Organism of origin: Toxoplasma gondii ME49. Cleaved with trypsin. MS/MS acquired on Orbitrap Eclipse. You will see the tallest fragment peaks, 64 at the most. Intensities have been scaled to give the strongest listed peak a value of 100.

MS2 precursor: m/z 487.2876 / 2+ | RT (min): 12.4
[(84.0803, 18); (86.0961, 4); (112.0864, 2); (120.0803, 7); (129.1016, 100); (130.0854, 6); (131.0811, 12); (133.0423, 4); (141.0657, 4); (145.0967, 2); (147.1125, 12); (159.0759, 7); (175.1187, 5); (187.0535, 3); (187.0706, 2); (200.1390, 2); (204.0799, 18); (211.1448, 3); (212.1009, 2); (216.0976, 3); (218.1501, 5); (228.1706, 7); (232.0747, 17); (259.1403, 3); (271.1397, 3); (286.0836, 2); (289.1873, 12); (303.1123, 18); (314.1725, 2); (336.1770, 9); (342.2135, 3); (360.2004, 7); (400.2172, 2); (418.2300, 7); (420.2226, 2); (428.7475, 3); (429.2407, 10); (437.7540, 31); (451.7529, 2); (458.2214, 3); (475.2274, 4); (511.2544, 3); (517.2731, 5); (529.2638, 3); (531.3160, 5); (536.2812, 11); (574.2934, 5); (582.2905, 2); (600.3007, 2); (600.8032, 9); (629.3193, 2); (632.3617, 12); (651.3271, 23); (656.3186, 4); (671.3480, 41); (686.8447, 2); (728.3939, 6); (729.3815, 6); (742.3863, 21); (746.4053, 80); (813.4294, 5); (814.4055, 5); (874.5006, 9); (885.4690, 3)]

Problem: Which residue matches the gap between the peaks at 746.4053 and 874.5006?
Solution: Spacing 128.0953 -> lysine (K), residue mass 128.0950.

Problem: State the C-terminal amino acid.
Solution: The residue is lysine (K).

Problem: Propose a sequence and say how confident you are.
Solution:
1. VKNTLEAAK - 99%

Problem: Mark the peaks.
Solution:
  84.0803 Imm-K-NH3
  86.0961 Imm-L/I
  129.1016 y1-H2O
  130.0854 y1-NH3
  147.1125 y1
  200.1390 y2-H2O
  211.1448 b2-NH3
  218.1501 y2
  228.1706 b2
  289.1873 y3
  314.1725 internal LEA
  342.2135 b3
  400.2172 y4-H2O
  418.2300 y4
  428.7475 y8-H2O++
  429.2407 y8-NH3++
  437.7540 y8++
  458.2214 internal NTLE
  531.3160 y5
  632.3617 y6
  728.3939 y7-H2O
  729.3815 y7-NH3
  746.4053 y7
  874.5006 y8